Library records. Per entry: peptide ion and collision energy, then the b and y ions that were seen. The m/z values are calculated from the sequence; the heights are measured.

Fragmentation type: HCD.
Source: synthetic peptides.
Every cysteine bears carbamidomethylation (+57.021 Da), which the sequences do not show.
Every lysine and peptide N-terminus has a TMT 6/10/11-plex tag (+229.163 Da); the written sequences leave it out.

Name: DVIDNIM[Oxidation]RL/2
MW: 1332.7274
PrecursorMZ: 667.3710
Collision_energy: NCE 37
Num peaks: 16
132.102 1 y(1)
288.203 10 y(2)
345.197 51 b(1)
435.238 1 y(3)
444.266 33 b(2)
548.323 1 y(4)
557.350 24 b(3)
601.824 9 b(8)^2+
662.365 15 y(5)
672.377 100 b(4)
777.392 3 y(6)
786.419 54 b(5)
890.476 2 y(7)
899.504 20 b(6)
989.545 3 y(8)
1046.539 1 b(7)

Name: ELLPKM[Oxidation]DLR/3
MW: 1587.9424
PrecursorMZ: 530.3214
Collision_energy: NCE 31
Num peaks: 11
175.119 7 y(1)
288.203 100 y(2)
359.213 3 b(1)
472.297 5 b(2)
502.792 1 y(6)^2+
520.349 4 b(5)^2+
585.381 6 b(3)
593.867 1 b(6)^2+
615.876 2 y(8)^2+
651.381 78 b(7)^2+
707.923 4 b(8)^2+

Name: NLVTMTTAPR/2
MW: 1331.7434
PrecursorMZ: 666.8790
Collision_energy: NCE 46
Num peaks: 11
175.119 83 y(1)
272.172 38 y(2)
343.209 16 y(3)
344.213 100 b(1)
444.257 10 y(4)
457.297 75 b(2)
556.366 46 b(3)
657.413 56 b(4)
777.392 8 y(7)
788.454 15 b(5)
876.461 8 y(8)